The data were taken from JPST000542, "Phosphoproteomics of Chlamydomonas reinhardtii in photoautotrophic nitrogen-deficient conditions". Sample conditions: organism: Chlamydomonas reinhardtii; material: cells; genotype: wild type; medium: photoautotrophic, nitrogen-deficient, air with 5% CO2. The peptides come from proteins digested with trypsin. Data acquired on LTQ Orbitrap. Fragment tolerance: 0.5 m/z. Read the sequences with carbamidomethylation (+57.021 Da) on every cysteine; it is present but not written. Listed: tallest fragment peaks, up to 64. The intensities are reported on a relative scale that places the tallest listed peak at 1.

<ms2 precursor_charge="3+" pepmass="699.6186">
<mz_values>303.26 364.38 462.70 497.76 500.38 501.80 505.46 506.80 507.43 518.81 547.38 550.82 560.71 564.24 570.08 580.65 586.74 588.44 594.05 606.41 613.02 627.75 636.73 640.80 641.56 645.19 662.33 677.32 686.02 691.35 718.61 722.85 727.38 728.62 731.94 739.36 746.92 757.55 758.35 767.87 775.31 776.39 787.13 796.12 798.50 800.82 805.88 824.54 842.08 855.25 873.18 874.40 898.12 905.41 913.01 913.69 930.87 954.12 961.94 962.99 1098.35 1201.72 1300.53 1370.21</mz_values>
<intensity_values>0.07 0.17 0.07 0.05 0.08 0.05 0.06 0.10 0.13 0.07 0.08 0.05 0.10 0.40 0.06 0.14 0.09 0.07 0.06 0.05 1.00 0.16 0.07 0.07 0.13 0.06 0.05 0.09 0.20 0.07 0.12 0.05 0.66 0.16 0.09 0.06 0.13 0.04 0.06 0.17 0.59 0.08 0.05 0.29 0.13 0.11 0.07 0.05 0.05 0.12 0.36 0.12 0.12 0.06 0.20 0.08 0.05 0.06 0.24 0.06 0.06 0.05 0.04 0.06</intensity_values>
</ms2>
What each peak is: 303.26: y3 | 507.43: y5 | 564.24: y6 | 727.38: y7 | 364.38: y7++ | 798.50: y8 | 613.02: y14++ | 905.41: y19++ | 873.18: b8 | 1098.35: b11 | 686.02: b15++ | 796.12: b17++ | 824.54: b18++ | 898.12: b19++ | 961.94: b21++ | 805.88: y18-H2O++ | 855.25: b8-H2O | 641.56: b14-H2O++ | 636.73: b15-H3PO4++ | 718.61: b16-H3PO4++ | 758.35: b16-H2O++ | 746.92: b17-H3PO4++ | 913.01: b21-H3PO4++ | 500.38: y11++ or b5-H3PO4 | 775.31: b8-H3PO4 or b18-H3PO4++
Candidate: SLST[Phospho]EM[Oxidation]GAPGAGGSAYGGM[Oxidation]GAR (prob. 0.40); SLS[Phospho]TEM[Oxidation]GAPGAGGSAYGGM[Oxidation]GAR (prob. 0.35); S[Phospho]LSTEM[Oxidation]GAPGAGGSAYGGM[Oxidation]GAR (prob. 0.10)
Too few site-determining ions to place the modification firmly.
Observed mass: 2095.834 Da